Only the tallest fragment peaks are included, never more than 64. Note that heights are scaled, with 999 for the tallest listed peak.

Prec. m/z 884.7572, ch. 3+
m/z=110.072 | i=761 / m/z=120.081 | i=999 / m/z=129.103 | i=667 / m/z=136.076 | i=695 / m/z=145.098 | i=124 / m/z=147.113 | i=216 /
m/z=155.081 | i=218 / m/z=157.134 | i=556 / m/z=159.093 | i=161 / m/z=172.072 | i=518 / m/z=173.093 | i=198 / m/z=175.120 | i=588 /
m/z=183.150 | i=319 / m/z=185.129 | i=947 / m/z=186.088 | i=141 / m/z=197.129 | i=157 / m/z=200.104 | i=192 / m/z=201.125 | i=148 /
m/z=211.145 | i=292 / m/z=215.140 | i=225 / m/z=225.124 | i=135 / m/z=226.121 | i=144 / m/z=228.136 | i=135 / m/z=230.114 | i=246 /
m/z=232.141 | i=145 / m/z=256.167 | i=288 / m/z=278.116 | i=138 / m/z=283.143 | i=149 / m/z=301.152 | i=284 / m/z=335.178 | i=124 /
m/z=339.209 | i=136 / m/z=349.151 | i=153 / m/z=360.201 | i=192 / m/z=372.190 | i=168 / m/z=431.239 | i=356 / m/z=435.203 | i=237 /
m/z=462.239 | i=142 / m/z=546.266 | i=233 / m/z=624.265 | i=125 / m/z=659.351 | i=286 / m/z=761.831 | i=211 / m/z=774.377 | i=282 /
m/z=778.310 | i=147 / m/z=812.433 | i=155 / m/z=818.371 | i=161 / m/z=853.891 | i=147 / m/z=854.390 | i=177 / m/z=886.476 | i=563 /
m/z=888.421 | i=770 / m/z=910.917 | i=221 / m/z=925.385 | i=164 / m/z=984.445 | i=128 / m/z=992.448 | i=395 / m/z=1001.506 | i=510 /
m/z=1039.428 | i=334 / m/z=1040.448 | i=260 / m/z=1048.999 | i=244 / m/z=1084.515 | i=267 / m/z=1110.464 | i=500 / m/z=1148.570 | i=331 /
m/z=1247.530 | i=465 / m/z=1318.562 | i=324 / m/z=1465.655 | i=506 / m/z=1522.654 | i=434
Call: LAATQALYNALGFAHANFNNDMER, probability 99%
Modified residues: none | Calculated mass: 2651.2551 Da | Precursor mass error: -2.0 ppm | Intensity explained: 59% | Backbone bonds with an ion: 17 of 23 | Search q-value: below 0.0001 | Precursor neutral mass: 2651.250 Da | Residues the ladder does not order: L1-A2, T4-Q5, G12-F13, N19-D21, M22-E23
Identified fragments:
m/z=110.072 | i=761 | annotation=immonium H / m/z=120.081 | i=999 | annotation=immonium F / m/z=129.103 | i=667 | annotation=unassigned / m/z=136.076 | i=695 | annotation=immonium Y / m/z=145.098 | i=124 | annotation=internal AT-CO / m/z=147.113 | i=216 | annotation=unassigned /
m/z=155.081 | i=218 | annotation=internal AT-H2O / m/z=157.134 | i=556 | annotation=a2 / m/z=159.093 | i=161 | annotation=unassigned / m/z=172.072 | i=518 | annotation=unassigned / m/z=173.093 | i=198 | annotation=internal AT / m/z=175.120 | i=588 | annotation=y1 /
m/z=183.150 | i=319 | annotation=unassigned / m/z=185.129 | i=947 | annotation=b2 / m/z=186.088 | i=141 | annotation=internal NA / m/z=197.129 | i=157 | annotation=unassigned / m/z=200.104 | i=192 | annotation=internal QA / m/z=201.125 | i=148 | annotation=unassigned /
m/z=211.145 | i=292 | annotation=unassigned / m/z=215.140 | i=225 | annotation=unassigned / m/z=225.124 | i=135 | annotation=unassigned / m/z=226.121 | i=144 | annotation=unassigned / m/z=228.136 | i=135 | annotation=unassigned / m/z=230.114 | i=246 | annotation=internal TQ /
m/z=232.141 | i=145 | annotation=unassigned / m/z=256.167 | i=288 | annotation=b3 / m/z=278.116 | i=138 | annotation=internal YN / m/z=283.143 | i=149 | annotation=internal ATQ-H2O / m/z=301.152 | i=284 | annotation=internal ATQ / m/z=335.178 | i=124 | annotation=unassigned /
m/z=339.209 | i=136 | annotation=b4-H2O / m/z=349.151 | i=153 | annotation=internal YNA / m/z=360.201 | i=192 | annotation=unassigned / m/z=372.190 | i=168 | annotation=internal AATQ / m/z=431.239 | i=356 | annotation=unassigned / m/z=435.203 | i=237 | annotation=y3 /
m/z=462.239 | i=142 | annotation=internal ALYN / m/z=546.266 | i=233 | annotation=unassigned / m/z=624.265 | i=125 | annotation=y10²⁺ / m/z=659.351 | i=286 | annotation=unassigned / m/z=761.831 | i=211 | annotation=y13²⁺ / m/z=774.377 | i=282 | annotation=unassigned /
m/z=778.310 | i=147 | annotation=y6 / m/z=812.433 | i=155 | annotation=unassigned / m/z=818.371 | i=161 | annotation=y14²⁺ / m/z=853.891 | i=147 | annotation=y15²⁺ / m/z=854.390 | i=177 | annotation=y15²⁺ iso1 / m/z=886.476 | i=563 | annotation=unassigned /
m/z=888.421 | i=770 | annotation=unassigned / m/z=910.917 | i=221 | annotation=y16²⁺ / m/z=925.385 | i=164 | annotation=y7 / m/z=984.445 | i=128 | annotation=unassigned / m/z=992.448 | i=395 | annotation=y17²⁺ / m/z=1001.506 | i=510 | annotation=unassigned /
m/z=1039.428 | i=334 | annotation=y8 / m/z=1040.448 | i=260 | annotation=unassigned / m/z=1048.999 | i=244 | annotation=y18²⁺ / m/z=1084.515 | i=267 | annotation=y19²⁺ / m/z=1110.464 | i=500 | annotation=y9 / m/z=1148.570 | i=331 | annotation=unassigned /
m/z=1247.530 | i=465 | annotation=y10 / m/z=1318.562 | i=324 | annotation=y11 / m/z=1465.655 | i=506 | annotation=unassigned / m/z=1522.654 | i=434 | annotation=y13

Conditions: The digesting enzyme was trypsin. The peptide ions were fragmented by HCD.